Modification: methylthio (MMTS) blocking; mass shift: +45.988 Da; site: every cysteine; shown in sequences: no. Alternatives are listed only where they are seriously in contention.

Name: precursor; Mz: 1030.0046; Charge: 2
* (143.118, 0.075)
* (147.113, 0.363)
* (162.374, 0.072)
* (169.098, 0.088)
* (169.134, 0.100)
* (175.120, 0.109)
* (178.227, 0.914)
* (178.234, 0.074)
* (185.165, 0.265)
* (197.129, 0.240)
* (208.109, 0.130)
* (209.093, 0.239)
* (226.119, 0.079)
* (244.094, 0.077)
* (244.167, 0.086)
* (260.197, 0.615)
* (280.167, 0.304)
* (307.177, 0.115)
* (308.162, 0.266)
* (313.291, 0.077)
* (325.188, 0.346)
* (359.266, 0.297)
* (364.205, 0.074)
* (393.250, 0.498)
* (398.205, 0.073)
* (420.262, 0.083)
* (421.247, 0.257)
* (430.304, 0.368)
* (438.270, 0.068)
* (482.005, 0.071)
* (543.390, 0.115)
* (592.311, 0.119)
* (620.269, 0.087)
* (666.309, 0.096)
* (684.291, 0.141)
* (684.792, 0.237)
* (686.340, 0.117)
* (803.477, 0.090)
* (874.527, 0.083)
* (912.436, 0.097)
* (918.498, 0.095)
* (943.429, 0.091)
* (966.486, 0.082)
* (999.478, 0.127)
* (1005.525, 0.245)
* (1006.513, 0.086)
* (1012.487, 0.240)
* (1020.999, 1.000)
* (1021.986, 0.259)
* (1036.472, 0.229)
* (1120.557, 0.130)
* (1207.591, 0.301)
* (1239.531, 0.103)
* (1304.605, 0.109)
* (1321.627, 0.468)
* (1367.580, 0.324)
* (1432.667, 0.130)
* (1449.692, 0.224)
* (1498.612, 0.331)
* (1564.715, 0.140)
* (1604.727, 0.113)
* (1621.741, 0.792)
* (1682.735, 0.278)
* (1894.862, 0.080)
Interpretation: QPVIGDQNSDSDEMLAVLK - confident, 99%
Modifications: none | Precursor error: +0.3 ppm | Bonds covered: 16 of 18 | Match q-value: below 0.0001 | Protein match: Transcriptional regulator ATRX (Atrx, Q61687) | Location: 709-727 | Organism: Mus musculus | Neutral mass: 2057.995 Da
Assignments:
  147.11 y1
  169.13 internal PV-CO
  197.13 internal PV
  208.11 b2-H2O
  209.09 b2-NH3
  226.12 b2
  244.09 internal DQ
  260.20 y2
  307.18 b3-H2O
  308.16 b3-NH3
  325.19 b3
  359.27 y3
  420.26 b4-H2O
  421.25 b4-NH3
  430.30 y4
  438.27 b4
  543.39 y5
  592.31 b6-H2O
  803.48 y7
  918.50 y8
  1005.53 y9
  1021.00 parent-H2O 2+
  1036.47 b10-H2O
  1120.56 y10
  1207.59 y11
  1304.61 y12-NH3
  1321.63 y12
  1367.58 b13-H2O
  1432.67 y13-NH3
  1449.69 y13
  1498.61 b14-H2O
  1564.72 y14
  1604.73 y15-NH3
  1621.74 y15
  1682.74 b16-H2O

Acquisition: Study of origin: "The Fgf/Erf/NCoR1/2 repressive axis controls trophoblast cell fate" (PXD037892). The origin of the sample is Mus musculus. Conditions of this sample: strain: TSGFP trophoblast stem cell line; material: trophoblast stem cells; genotype: Tbl1x-3xFlag overexpression; treatment: PD0325901; dose: 3 µM; extract: anti-FLAG co-immunoprecipitation of nuclear extract, on-bead digest; method: Orbitrap Fusion Lumos. Proteins were subjected to digestion with trypsin. Fragmentation method: HCD.